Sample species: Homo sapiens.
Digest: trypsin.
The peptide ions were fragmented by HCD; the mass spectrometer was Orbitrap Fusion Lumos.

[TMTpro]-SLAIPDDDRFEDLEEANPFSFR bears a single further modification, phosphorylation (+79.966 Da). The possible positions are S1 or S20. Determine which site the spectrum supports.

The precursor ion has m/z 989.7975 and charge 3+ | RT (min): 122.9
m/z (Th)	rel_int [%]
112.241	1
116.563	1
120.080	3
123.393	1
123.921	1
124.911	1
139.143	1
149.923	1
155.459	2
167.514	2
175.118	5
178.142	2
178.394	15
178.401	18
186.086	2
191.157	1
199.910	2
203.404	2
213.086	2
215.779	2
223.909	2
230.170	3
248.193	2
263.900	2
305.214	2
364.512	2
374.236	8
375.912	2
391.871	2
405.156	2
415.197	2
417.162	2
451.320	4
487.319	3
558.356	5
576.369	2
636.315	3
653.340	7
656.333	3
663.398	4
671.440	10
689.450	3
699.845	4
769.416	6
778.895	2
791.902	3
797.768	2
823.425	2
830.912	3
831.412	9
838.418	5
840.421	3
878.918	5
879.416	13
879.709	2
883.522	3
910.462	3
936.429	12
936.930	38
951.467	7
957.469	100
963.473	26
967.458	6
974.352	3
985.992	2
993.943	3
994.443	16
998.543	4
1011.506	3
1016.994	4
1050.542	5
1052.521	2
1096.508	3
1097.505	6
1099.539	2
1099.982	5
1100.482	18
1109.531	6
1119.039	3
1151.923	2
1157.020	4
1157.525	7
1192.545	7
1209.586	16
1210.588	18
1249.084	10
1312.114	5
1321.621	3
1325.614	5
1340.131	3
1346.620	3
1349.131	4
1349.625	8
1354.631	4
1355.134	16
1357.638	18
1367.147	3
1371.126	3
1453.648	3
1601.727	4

Modification site S1, peptide [TMTpro]-S[Phospho]LAIPDDDRFEDLEEANPFSFR. There is a fit between y5 at 653.340, b13^2 at 936.429 and y10 at 1209.586 and S1, and none between y5 at 653.340, b13^2 at 936.429 and y10 at 1209.586 and S20.

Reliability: secure
Ions assigned:
120.080 F immonium
175.118 y1
305.214 intact tag
487.319 b2-H3PO4
558.356 b3-H3PO4
636.315 y5-NH3
653.340 y5
656.333 b3
671.440 b4-H3PO4
769.416 b4
830.912 b12-H3PO4^2
838.418 y7
878.918 y14^2
883.522 b6-H3PO4
936.429 b13^2
967.458 y8
993.943 y16^2
998.543 b7-H3PO4
1099.982 y18^2
1209.586 y10
1210.588 y10 iso1
1349.625 b9-H2O
1453.648 y12